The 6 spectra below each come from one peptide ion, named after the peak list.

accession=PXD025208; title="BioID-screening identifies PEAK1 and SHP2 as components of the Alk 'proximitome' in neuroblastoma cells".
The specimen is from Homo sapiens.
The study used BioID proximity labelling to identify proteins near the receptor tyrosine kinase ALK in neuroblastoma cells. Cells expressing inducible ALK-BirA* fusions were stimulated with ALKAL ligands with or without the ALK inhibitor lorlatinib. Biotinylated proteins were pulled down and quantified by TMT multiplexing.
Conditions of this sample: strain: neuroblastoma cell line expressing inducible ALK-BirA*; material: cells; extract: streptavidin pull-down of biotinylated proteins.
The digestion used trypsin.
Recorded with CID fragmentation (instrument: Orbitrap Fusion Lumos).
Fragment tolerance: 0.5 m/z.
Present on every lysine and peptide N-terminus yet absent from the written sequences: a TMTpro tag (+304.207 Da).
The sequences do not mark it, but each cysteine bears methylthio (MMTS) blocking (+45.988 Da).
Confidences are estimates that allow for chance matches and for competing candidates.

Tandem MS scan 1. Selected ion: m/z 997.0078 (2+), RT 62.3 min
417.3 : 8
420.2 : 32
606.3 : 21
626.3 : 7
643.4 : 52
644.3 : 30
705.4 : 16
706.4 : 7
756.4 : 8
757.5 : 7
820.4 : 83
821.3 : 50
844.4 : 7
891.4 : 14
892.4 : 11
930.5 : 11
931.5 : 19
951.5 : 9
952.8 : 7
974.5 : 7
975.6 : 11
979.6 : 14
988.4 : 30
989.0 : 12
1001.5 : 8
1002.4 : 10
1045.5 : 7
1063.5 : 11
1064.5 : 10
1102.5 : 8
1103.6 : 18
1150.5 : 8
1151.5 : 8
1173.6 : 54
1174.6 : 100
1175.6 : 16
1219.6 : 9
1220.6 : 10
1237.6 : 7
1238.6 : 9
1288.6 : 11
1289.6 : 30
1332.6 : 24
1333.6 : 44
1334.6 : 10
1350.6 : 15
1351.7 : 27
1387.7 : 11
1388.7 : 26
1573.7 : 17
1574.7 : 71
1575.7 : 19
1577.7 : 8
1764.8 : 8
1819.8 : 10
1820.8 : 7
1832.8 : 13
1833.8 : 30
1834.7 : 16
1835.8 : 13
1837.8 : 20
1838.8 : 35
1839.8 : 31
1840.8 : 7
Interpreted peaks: y3 +LER at 417.3, y5 +PE at 643.4, y6 +I at 756.4, y8 +SS at 930.5, y9 +A at 1001.5, y10 +T at 1102.5, y11 +A at 1173.6, y12 +D at 1288.6, y13 +V at 1387.7, y15 +GE at 1573.7, b1 +D at 420.2, b3 +GE at 606.3, b4 +V at 705.4, b5 +D at 820.4, b6 +A at 891.4, b8 +TA at 1063.5, b9 +S at 1150.5, b10 +S at 1237.6, b11 +I at 1350.6, y5-NH3 at 626.3, b7-H2O at 974.5, b8-H2O at 1045.5, b10-H2O at 1219.6, b11-H2O at 1332.6, b4 isotope at 706.4, b5 isotope at 821.3
Proposed peptides: {"DGEVDATASSIPELER": "99%"}
Modified residues: only the fixed ones
Theoretical neutral mass: 1991.9972 Da
Backbone bonds with an ion: 11 of 15
Observed mass: 1992.001 Da
Stretches of unproven order: G2-E3, P12-E13, L14-R16

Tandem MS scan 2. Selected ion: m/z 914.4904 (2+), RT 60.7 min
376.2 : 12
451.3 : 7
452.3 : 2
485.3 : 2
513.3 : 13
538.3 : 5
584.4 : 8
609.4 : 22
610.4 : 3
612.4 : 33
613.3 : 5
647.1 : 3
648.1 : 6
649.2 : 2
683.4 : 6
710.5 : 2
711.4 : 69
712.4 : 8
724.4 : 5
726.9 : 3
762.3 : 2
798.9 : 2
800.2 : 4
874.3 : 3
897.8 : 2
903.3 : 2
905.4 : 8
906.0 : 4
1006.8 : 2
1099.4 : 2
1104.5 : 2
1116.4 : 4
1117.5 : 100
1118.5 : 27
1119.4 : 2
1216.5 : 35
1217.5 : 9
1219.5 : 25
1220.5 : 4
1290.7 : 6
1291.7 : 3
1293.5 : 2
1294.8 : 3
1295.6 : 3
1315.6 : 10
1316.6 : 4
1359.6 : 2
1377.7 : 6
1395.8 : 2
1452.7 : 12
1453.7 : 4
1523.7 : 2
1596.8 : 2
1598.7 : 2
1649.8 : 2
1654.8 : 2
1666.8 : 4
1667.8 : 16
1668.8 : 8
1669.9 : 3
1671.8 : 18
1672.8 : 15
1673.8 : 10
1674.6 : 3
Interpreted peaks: y1 +K at 451.3, y2 +S at 538.3, y3 +A at 609.4, y4 +D at 724.4, y7 +PCF at 1117.5, y8 +V at 1216.5, y9 +V at 1315.6, y10 +H at 1452.7, y10 2+ at 726.9, b1 +A at 376.2, b2 +H at 513.3, b3 +V at 612.4, b4 +V at 711.4, b7 +PCF at 1104.5, b8 +D at 1219.5, b9 +A at 1290.7, b10 +S at 1377.7, b10-H2O at 1359.6, a2 at 485.3, a3 at 584.4, a4 at 683.4, precursor-H2O 2+ at 905.4, y1 isotope at 452.3, y3 isotope at 610.4, b3 isotope at 613.3, b4 isotope at 712.4, y7 isotope at 1118.5, y8 isotope at 1217.5, b8 isotope at 1220.5, b9 isotope at 1291.7, y9 isotope at 1316.6, y10 isotope at 1453.7
Proposed peptides: {"AHVVPCFDASK": "99%"}
Modified residues: only the fixed ones
Theoretical neutral mass: 1826.9668 Da
Backbone bonds with an ion: 8 of 10
Observed mass: 1826.966 Da
Stretches of unproven order: P5-F7

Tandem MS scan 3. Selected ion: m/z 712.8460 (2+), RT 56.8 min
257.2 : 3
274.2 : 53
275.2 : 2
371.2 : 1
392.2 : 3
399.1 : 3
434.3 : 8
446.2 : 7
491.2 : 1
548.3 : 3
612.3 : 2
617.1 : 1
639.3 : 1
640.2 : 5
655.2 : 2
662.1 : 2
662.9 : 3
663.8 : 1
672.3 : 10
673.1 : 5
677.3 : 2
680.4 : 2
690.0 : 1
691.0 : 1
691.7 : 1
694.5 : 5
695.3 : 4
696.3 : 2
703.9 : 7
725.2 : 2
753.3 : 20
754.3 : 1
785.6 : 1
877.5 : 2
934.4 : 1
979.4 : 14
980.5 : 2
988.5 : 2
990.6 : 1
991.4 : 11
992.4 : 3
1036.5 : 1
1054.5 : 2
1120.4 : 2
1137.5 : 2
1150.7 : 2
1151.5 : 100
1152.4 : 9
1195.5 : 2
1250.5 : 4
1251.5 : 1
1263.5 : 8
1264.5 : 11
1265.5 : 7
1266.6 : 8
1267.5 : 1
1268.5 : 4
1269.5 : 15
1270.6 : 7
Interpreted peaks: y2 +VR at 274.2, y4 +GD at 446.2, y6 +PE at 672.3, y9 +GCI at 991.4, b1 +E at 434.3, b3 +GC at 640.2, b4 +I at 753.3, b6 +PE at 979.4, b7 +G at 1036.5, b8 +D at 1151.5, b9 +V at 1250.5, y2-NH3 at 257.2, precursor-H2O 2+ at 703.9, b4 isotope at 754.3, b6 isotope at 980.5, y9 isotope at 992.4, b8 isotope at 1152.4, b9 isotope at 1251.5
Proposed peptides: {"EGCIPEGDVR": "99%"}
Modified residues: only the fixed ones
Theoretical neutral mass: 1423.6760 Da
Backbone bonds with an ion: 7 of 9
Observed mass: 1423.677 Da
Stretches of unproven order: G2-C3, P5-E6

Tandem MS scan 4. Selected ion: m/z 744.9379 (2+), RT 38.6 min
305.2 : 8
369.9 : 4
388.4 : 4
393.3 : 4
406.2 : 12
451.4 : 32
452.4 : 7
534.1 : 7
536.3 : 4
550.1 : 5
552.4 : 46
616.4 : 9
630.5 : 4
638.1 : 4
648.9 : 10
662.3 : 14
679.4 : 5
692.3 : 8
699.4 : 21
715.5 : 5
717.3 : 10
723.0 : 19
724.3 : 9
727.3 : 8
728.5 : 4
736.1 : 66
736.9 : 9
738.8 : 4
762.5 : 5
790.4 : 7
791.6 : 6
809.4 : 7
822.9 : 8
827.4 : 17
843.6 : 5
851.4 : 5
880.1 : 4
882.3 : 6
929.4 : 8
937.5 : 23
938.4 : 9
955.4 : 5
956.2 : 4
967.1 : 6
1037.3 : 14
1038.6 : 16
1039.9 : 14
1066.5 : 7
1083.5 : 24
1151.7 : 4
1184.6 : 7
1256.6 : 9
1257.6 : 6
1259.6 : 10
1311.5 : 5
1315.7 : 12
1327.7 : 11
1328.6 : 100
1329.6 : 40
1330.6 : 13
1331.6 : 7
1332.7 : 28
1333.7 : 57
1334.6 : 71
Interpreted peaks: y1 +K at 451.4, y2 +T at 552.4, y3 +F at 699.4, y4 +Q at 827.4, y5 +Q at 955.4, y6 +Q at 1083.5, b1 +T at 406.2, b3 +QQ at 662.3, b4 +Q at 790.4, b5 +F at 937.5, b6 +T at 1038.6, y4-H2O at 809.4, y6-NH3 at 1066.5, a4 at 762.5, precursor-H2O 2+ at 736.1, y1 isotope at 452.4, b5 isotope at 938.4
Proposed peptides: {"TQQQFTK": "99%"}
Modified residues: only the fixed ones
Theoretical neutral mass: 1487.8593 Da
Backbone bonds with an ion: 6 of 6
Observed mass: 1487.861 Da
Stretches of unproven order: none

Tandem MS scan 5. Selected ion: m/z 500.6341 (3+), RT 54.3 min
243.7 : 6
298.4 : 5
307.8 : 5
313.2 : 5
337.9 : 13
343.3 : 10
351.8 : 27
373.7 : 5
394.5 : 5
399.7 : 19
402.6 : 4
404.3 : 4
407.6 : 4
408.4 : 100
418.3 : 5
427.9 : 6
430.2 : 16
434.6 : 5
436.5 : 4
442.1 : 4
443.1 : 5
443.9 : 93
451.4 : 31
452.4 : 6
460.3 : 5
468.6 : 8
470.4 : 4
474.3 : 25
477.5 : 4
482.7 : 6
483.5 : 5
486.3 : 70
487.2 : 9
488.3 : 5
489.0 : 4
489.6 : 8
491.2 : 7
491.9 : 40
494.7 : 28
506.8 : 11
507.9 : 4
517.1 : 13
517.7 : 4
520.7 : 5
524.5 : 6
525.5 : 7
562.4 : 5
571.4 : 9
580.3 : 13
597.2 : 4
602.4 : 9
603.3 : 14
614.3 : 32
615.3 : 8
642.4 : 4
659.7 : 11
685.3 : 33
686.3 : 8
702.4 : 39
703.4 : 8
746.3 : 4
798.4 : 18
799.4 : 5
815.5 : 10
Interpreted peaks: y4 at 486.3, y5 +Q at 614.3, y5 2+ at 307.8, y6 +A at 685.3, y6 2+ at 343.3, y7 +I at 798.4, y7 2+ at 399.7, b1 +I at 418.3, b3 +QG at 603.3, b4 +V at 702.4, b4 2+ at 351.8, b5 +I at 815.5, b5 2+ at 408.4, b6 2+ +A at 443.9, precursor-H2O 3+ at 494.7, y4 isotope at 487.2, y5 isotope at 615.3, y6 isotope at 686.3, b4 isotope at 703.4, y7 isotope at 799.4
Proposed peptides: {"IQGVIAQPVDR": "99%"}
Modified residues: only the fixed ones
Theoretical neutral mass: 1498.8792 Da
Backbone bonds with an ion: 6 of 10
Observed mass: 1498.880 Da
Stretches of unproven order: Q2-G3, P8-R11

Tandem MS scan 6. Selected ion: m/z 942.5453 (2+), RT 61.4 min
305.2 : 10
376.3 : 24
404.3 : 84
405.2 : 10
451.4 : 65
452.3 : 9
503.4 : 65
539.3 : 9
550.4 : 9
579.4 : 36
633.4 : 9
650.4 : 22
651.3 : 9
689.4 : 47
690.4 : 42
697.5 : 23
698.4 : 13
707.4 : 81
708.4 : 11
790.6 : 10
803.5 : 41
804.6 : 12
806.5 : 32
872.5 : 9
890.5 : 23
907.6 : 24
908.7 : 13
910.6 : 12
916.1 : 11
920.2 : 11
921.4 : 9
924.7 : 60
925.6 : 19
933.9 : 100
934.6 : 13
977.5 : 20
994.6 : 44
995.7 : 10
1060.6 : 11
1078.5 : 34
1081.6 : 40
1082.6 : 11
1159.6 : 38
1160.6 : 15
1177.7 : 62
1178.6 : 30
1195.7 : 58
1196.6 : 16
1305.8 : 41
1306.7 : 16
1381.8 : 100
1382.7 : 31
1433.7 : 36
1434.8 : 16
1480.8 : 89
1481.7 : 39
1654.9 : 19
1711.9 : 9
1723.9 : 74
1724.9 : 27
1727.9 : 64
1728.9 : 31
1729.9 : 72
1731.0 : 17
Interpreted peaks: y1 +K at 451.4, y2 +Q at 579.4, y3 +Q at 707.4, y4 +V at 806.5, y5 +T at 907.6, y6 +S at 994.6, y7 +S at 1081.6, y8 +N at 1195.7, y9 +W at 1381.8, y10 +V at 1480.8, b1 +V at 404.3, b2 +V at 503.4, b3 +W at 689.4, b4 +N at 803.5, b5 +S at 890.5, b6 +S at 977.5, b7 +T at 1078.5, b8 +V at 1177.7, b9 +Q at 1305.8, b10 +Q at 1433.7, b5-H2O at 872.5, b7-H2O at 1060.6, b8-H2O at 1159.6, a1 at 376.3, precursor-H2O 2+ at 933.9, b1 isotope at 405.2, y1 isotope at 452.3, y3 isotope at 708.4, b4 isotope at 804.6, y5 isotope at 908.7, y6 isotope at 995.7, y7 isotope at 1082.6, y8 isotope at 1196.6, b9 isotope at 1306.7, y9 isotope at 1382.7, b10 isotope at 1434.8, y10 isotope at 1481.7
Proposed peptides: {"VVWNSSTVQQK": "99%"}
Modified residues: only the fixed ones
Theoretical neutral mass: 1883.0762 Da
Backbone bonds with an ion: 10 of 10
Observed mass: 1883.076 Da
Stretches of unproven order: none